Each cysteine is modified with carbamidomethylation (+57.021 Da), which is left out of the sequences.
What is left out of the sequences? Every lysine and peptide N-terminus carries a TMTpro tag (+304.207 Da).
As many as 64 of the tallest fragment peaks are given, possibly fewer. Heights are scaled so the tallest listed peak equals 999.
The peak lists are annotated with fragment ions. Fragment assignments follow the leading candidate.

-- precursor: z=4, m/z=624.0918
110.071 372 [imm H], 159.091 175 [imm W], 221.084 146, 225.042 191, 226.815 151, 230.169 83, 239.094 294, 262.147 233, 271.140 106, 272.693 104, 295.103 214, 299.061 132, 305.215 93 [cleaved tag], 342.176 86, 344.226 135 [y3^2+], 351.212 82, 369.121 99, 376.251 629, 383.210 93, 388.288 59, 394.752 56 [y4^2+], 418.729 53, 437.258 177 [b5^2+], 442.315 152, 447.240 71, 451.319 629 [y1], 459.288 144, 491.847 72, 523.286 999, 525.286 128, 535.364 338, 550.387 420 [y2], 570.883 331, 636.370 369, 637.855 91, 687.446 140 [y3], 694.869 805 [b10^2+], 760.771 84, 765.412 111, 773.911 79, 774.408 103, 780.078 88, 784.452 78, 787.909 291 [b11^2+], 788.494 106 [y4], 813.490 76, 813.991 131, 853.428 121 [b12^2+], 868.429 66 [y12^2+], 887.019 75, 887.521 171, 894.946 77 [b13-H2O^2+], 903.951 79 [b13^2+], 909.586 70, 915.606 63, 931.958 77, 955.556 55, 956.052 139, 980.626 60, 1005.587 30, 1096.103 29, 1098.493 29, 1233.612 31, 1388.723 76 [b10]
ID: SRPLDAITDDWMTHVK - 99%
Modifications: only the fixed ones | Formula: C98[13C]14H179N25[15N]4O32S | Calculated monoisotopic mass: 2492.3343 Da | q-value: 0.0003 | Protein match: Uncharacterized protein (Bd3697, Q6MH60) | Location: 243-258 | Protein's organism: Bdellovibrio bacteriovorus

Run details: Sample origin: Bdellovibrio bacteriovorus HD100. Recorded for this sample: strain: HD100 and K-12 MG1655; material: cell pellet; genotype: wild type; medium: Ca/HEPES buffer. The digesting enzyme was trypsin. Analysis was carried out on Orbitrap Fusion Lumos.